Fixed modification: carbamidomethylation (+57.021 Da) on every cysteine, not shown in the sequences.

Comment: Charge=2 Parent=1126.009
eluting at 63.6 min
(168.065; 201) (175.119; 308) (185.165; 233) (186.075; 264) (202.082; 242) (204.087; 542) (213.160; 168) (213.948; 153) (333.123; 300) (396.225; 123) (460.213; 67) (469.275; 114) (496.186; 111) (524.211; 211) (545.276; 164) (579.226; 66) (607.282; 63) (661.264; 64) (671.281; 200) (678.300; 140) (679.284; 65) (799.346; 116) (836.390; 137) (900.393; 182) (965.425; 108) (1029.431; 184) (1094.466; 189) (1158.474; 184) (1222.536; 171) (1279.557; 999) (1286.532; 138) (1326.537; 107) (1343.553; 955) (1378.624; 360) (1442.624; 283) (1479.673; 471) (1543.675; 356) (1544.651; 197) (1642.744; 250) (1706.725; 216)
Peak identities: 175.119 y1, 524.211 y4, 671.281 y5, 799.346 y6, 900.393 y7, 1029.431 y8, 1158.474 y9, 1286.532 y10, 1343.553 y11, 1442.624 y12, 1543.675 y13, 1706.725 y14, 213.160 b2, 545.276 b5, 460.213 y4-CH4SO, 607.282 y5-CH4SO, 836.390 y7-CH4SO, 1222.536 y10-CH4SO, 1279.557 y11-CH4SO, 1326.537 y11-NH3, 1378.624 y12-CH4SO, 1479.673 y13-CH4SO, 1642.744 y14-CH4SO, 396.225 b4-H2O, 185.165 a2, 202.082 internal SN, 333.123 internal SNM, 496.186 internal SNMY
Best match: VISNMYTVGQEETQFSM(ox)DR
Posterior probability: 0.99
Modifications: oxidation on M17
Molecular formula: C94H147N25O35S2
Calculated mass: 2249.9933 Da
Explained intensity: 78%
From protein: Uncharacterized protein (DPMN_001002, A0A9D4MJ36)
Taxon: Dreissena polymorpha

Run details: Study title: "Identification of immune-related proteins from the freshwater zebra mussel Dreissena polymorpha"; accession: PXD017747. The sample material stems from Dreissena polymorpha. Proteins were cut into peptides with trypsin. Spectra from Q Exactive HF.